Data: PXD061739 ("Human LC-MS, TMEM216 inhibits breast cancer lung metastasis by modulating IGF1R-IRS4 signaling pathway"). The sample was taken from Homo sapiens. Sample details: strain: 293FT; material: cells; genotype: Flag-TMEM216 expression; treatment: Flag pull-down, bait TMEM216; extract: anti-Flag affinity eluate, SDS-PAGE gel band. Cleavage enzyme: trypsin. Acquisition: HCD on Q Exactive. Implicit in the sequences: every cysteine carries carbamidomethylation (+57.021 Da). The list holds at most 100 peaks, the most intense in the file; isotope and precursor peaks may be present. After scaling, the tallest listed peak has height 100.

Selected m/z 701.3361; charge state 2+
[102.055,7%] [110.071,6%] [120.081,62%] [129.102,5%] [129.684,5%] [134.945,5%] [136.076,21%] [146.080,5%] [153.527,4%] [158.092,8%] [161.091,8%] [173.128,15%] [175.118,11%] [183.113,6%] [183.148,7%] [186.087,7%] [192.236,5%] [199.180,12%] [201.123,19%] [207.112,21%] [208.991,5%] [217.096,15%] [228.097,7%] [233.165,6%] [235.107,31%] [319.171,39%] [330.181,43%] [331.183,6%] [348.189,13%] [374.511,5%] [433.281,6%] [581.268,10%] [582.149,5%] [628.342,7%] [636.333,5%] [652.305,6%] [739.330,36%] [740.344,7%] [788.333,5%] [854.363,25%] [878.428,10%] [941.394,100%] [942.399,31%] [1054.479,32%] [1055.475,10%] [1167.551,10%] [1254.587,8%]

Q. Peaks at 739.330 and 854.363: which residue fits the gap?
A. They sit 115.033 apart, and that matches aspartate (D) (residue mass 115.027).

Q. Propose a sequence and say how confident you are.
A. FSLLSDSAFDSGR
Assignment confidence: 99%

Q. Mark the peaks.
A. y1 at 175.118 | y3 at 319.171 | y5 at 581.268 | y6 at 652.305 | y7 at 739.330 | y8 at 854.363 | y9 at 941.394 | y10 at 1054.479 | y11 at 1167.551 | y12 at 1254.587 | b2 at 235.107 | b3 at 348.189 | y1-NH3 at 158.092 | b2-H2O at 217.096 | b3-H2O at 330.181 | a2 at 207.112 | int(SL-CO) at 173.128 | int(SL-H2O) at 183.113 | int(SL) at 201.123 | F immonium at 120.081 | b3-H2O 13C at 331.183 | y9 13C at 942.399 | y10 13C at 1055.475

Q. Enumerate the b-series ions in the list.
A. b2 and b3.